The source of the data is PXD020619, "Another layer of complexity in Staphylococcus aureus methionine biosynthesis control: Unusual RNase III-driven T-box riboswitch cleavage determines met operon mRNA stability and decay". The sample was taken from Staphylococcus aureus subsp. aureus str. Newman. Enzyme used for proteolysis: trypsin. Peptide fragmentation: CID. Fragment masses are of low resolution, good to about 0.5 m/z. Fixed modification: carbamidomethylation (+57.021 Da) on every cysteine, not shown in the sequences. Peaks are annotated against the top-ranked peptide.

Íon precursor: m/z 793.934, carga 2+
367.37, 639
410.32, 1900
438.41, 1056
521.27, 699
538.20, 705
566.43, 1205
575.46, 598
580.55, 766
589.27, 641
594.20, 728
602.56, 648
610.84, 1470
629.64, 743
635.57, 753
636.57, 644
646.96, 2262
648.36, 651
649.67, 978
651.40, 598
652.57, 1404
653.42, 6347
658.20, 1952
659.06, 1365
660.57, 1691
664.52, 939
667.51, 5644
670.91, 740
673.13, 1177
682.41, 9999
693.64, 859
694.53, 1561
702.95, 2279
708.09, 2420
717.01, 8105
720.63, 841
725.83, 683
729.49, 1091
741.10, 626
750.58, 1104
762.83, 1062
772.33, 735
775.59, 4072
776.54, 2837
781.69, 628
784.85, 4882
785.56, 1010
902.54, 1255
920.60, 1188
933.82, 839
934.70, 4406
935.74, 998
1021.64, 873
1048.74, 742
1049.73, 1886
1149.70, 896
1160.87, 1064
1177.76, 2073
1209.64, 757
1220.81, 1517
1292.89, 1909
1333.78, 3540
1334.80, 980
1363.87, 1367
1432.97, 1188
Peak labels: 367.37 y3; 410.32 b4; 438.41 y4; 521.27 b5-NH3; 566.43 y5; 575.46 b10(2+); 580.55 y10-H2O(2+); 646.96 y11(2+); 653.42 b6; 667.51 y6; 682.41 y12(2+); 717.01 b13(2+); 750.58 y13(2+); 781.69 y7-NH3; 784.85 precursor-H2O(2+); 902.54 b8-H2O; 920.60 b8; 934.70 y8; 935.74 y8 isotope; 1021.64 b9; 1049.73 y9; 1149.70 b10; 1177.76 y10; 1220.81 b11; 1292.89 y11; 1333.78 b12; 1334.80 b12 isotope; 1363.87 y12; 1432.97 b13
Sequence: SK[Label:13C(6)15N(2)]ADQDK[Label:13C(6)15N(2)]MTQALVK[Label:13C(6)15N(2)]
Match confidence: 99%
Elemental formula: C47[13C]18H115N13[15N]6O23S
Calculated mass: 1585.8560 Da
Bond coverage: 12 of 13
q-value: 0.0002
Organism: Staphylococcus aureus